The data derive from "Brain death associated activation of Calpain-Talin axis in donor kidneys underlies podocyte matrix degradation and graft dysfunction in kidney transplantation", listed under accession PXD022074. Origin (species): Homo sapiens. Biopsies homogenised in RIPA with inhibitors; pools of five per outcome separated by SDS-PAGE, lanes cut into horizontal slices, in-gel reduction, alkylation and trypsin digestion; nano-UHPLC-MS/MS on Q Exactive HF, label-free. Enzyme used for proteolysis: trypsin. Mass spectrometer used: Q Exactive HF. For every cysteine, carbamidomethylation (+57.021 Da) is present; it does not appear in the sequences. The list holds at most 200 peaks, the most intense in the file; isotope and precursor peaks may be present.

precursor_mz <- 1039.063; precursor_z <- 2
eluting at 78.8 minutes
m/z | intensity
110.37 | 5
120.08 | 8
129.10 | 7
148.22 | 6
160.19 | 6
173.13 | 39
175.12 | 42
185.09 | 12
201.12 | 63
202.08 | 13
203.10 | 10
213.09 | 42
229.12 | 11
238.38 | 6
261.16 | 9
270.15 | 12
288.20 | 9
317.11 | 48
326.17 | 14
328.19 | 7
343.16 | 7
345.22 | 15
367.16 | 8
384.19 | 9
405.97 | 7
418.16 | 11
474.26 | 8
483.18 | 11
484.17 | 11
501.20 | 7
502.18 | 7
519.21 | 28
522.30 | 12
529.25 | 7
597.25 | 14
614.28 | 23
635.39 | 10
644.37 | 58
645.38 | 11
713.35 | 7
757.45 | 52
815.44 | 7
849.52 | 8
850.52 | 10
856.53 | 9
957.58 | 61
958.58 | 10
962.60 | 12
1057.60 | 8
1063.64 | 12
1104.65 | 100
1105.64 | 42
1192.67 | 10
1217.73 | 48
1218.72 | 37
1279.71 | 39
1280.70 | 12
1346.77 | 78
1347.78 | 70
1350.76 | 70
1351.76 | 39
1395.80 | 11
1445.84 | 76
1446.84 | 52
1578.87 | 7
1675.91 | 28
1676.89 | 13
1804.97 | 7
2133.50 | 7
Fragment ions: 175.12 y_1, 288.20 y_2, 522.30 y_4, 635.39 y_5, 849.52 y_7, 962.60 y_8, 1063.64 y_9, 1279.71 y_11, 1350.76 y_12, 1578.87 y_14, 1675.91 y_15, 201.12 b_2, 614.28 b_6, 1445.84 y_13-H2O, 270.15 b_3-H2O, 384.19 b_4-H2O, 597.25 b_6-NH3, 173.13 a_2, 326.17 int PDI, 120.08 imm F, 1351.76 y_12 isotope, 1446.84 y_13-H2O isotope
Suggested sequence: SLSNPDIASETLTLLSFLR 99%
Modified residues: none | Calculated monoisotopic mass: 2076.1103 Da | Protein: Rho guanine nucleotide exchange factor 17 (ARHGEF17, Q96PE2) | Protein's organism: Homo sapiens | Residues the ladder does not order: S1-L2, S3-N4, S9-E10, T13-L14, S16-F17
Apparently also in the isolation window: TTSNDIVEIFTVLGIEAVR, charge 2, m/z 1039.06; its peaks: 203.10 b_2, 345.22 y_3, 474.26 y_4, 519.21 b_5, 644.37 y_6, 757.45 y_7, 1346.77 y_12